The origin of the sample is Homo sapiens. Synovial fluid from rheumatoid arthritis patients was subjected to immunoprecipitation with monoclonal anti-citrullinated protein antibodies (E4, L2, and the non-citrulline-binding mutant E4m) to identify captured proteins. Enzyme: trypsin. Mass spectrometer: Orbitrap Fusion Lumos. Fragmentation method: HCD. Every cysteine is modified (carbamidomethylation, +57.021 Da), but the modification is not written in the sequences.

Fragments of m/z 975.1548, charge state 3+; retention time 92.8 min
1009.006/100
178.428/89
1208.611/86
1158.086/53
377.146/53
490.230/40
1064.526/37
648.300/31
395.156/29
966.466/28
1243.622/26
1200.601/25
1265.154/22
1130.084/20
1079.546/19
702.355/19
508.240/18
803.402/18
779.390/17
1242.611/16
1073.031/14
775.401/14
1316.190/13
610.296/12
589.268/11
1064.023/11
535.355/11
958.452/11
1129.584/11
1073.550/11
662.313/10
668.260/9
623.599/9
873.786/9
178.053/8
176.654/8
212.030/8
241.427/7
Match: (+43.01)-SYTITGLQPGTDYKIYLYTLNDNAR
Confidence: 0.90
Other possibilities: none in contention
Molecular formula: C131H199N33O43 | Mass error: +0.9 ppm | Bond coverage: 12 of 24 | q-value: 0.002 | Protein: Fibronectin (FN1, P02751) | Protein positions: 1958-1982 | Species: Homo sapiens | Precursor neutral mass: 2922.443 Da
Marked peaks: b3-H2O = 377.146, b3 = 395.156, b4-H2O = 490.230, b4 = 508.240, y5 = 589.268, b6-H2O = 648.300, internal-PGTDYK = 662.313, y6 = 702.355, b7 = 779.390, y7 = 803.402, y8 = 966.466, y17²⁺ = 1009.006, y18-H2O²⁺ = 1064.023, y18-NH3²⁺ = 1064.526, y18²⁺ = 1073.031, y9 = 1079.546, y19²⁺ = 1129.584, y19²⁺+i = 1130.084, y20²⁺ = 1158.086, y21²⁺ = 1208.611, y10 = 1242.611, y22²⁺ = 1265.154